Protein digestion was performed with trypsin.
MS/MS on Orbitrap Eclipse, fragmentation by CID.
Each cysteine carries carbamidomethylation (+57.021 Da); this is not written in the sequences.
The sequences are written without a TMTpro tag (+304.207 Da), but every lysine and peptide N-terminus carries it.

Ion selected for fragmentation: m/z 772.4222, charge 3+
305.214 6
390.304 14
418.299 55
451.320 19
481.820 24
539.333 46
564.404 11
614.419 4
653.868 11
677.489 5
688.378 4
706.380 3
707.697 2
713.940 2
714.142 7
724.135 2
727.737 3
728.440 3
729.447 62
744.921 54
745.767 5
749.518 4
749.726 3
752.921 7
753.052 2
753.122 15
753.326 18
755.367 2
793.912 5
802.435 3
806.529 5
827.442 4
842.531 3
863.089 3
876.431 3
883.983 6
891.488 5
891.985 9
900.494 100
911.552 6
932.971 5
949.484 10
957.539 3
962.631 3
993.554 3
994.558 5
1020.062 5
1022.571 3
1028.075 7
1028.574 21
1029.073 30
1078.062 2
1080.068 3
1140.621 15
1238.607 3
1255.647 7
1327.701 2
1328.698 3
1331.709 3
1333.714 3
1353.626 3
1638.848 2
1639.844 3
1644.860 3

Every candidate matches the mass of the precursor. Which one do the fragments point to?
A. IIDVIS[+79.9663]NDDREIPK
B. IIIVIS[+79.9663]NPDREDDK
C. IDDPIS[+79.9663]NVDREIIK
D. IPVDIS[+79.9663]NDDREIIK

Answer: D
Counting the matched b and y ions gives 4 for A, 4 for B, 15 for C and 19 for D.

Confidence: secure
Fragment annotation: [(305.21, "cleaved tag"), (390.30, "a1"), (418.30, "b1"), (451.32, "y1"), (481.82, "y5²⁺"), (539.33, "y6²⁺"), (564.40, "y2"), (614.42, "b3"), (653.87, "y8²⁺"), (677.49, "y3"), (688.38, "y9-H3PO4²⁺"), (706.38, "b10-H3PO4²⁺"), (729.45, "b4"), (744.92, "y10-H3PO4²⁺"), (755.37, "b10²⁺"), (793.91, "y10²⁺"), (802.44, "y11-H3PO4²⁺"), (806.53, "y4"), (827.44, "b12-H3PO4²⁺"), (842.53, "b5"), (876.43, "b12²⁺"), (883.98, "b13-H3PO4²⁺"), (900.49, "y13-H3PO4²⁺"), (911.55, "b6-H3PO4"), (932.97, "b13²⁺"), (949.48, "y13²⁺"), (962.63, "y5"), (1140.62, "b8-H3PO4"), (1238.61, "b8"), (1255.65, "b9-H3PO4"), (1353.63, "b9")]